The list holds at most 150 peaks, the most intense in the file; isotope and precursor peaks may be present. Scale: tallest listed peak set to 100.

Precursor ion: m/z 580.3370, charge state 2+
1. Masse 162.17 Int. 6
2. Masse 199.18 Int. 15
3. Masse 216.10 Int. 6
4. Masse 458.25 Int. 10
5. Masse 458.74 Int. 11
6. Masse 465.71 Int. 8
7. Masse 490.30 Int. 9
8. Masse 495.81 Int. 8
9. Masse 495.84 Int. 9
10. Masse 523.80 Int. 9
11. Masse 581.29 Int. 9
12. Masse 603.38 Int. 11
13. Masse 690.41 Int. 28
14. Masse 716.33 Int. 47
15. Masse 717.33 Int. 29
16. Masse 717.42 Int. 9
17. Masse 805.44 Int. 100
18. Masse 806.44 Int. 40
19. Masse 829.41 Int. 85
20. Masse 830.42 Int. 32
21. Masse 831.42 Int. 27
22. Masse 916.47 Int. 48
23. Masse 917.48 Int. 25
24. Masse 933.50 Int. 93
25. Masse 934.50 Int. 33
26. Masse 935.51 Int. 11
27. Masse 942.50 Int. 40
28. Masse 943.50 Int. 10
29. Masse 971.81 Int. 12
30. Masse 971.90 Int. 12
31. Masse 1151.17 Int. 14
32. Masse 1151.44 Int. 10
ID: LLQDSLGGKTK - 0.99
Chemical formula: C50H90N14O17
Mass error: -1.2 ppm
Bonds covered: 6 of 10
Protein: Kinesin-like protein (SS50377_14110, V6LQY3)
Organism: Spironucleus salmonicida
Precursor neutral mass: 1158.659 Da
Explained peaks:
y8 805.44
y9 933.50
y9-NH3 916.47
y8 M+1 806.44
y9 M+1 934.50
y7 690.41
y9-NH3 M+1 917.48
a2 199.18
y9 M+2 935.51
y9-NH3(2+) 458.74
y6 603.38
y9-H2O(2+) 458.25
y5 490.30
y10(2+) 523.80

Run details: The origin of the sample is Spironucleus salmonicida. The study looks at the endocytic system of Giardia lamblia and related metamonads, including clathrin heavy chain (CHC) and light chain across lineages. For Spironucleus salmonicida, HA-tagged CHC interactors were identified by native (non-cross-linked) co-immunoprecipitation, with co-IPs from non-transgenic wild-type parasites as controls. Experimental condition: extract: native anti-HA co-immunoprecipitation eluate. Cleaved with trypsin. Instrument for these spectra: Orbitrap Fusion Lumos.